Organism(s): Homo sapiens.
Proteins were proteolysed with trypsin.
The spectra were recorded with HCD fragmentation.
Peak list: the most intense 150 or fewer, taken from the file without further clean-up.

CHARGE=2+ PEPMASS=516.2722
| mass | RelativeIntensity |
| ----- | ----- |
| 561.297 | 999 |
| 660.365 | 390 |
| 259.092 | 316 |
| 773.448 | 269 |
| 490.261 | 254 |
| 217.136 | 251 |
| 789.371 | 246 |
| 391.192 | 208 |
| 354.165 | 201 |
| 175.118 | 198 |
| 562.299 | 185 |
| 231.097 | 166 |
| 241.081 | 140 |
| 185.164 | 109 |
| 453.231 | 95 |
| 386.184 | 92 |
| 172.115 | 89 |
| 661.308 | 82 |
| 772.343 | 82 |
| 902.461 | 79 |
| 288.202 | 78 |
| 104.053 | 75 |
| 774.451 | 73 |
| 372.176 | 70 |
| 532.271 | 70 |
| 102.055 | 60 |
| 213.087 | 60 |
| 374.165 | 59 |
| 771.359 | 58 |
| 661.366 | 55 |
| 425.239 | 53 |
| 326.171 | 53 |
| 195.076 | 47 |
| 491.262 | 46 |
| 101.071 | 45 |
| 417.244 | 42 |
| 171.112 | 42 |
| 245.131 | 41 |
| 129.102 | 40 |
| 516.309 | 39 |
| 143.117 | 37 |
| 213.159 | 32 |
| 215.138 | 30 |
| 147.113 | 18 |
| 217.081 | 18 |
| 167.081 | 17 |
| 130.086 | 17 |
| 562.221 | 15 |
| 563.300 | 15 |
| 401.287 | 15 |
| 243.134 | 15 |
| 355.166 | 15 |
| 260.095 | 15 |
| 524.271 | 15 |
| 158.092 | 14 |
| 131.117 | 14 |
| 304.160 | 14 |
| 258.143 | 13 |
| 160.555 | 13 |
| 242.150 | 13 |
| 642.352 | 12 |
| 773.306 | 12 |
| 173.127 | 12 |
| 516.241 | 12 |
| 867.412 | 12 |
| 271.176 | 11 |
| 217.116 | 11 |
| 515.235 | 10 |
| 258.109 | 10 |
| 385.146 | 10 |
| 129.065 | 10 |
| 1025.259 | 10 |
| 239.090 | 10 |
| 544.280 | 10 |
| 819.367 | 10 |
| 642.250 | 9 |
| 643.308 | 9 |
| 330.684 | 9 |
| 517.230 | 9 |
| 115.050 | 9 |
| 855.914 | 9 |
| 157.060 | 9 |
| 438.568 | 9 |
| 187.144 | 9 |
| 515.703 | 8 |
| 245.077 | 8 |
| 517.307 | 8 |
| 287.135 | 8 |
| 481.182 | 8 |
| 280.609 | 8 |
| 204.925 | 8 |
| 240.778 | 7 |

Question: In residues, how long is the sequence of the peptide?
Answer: Peptide length = 9 residues.

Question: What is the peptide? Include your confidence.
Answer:
* EELVAVSER (confidence 0.99)

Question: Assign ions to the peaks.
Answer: y1 +R = 175.118, y2 +E = 304.160, y3 +S = 391.192, y4 +V = 490.261, y5 +A = 561.297, y6 +V = 660.365, y6^2 = 330.684, y7 +L = 773.448, b2 +EE = 259.092, b3 +L = 372.176, y1-17 = 158.092, y2-17 = 287.135, y3-17 = 374.165, y6-18 = 642.352, b2-18 = 241.081, b3-18 = 354.165, b4-18 = 453.231, b5-18 = 524.271, a1 = 102.055, a2 = 231.097, internal VA-28 = 143.117, internal VA = 171.112, internal LV-28 = 185.164, internal LV = 213.159, internal EL-28 = 215.138, internal SE = 217.081, internal EL = 243.134, internal AVS = 258.143, b2 M+1 = 260.095, b3-18 M+1 = 355.166, y4 M+1 = 491.262, y5 M+1 = 562.299, y5 M+2 = 563.300, y6 M+1 = 661.366, y7 M+1 = 774.451

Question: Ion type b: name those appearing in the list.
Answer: b2 and b3.

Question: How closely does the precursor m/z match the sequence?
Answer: Calculated m/z 516.2720 implies an error of +0.3 ppm.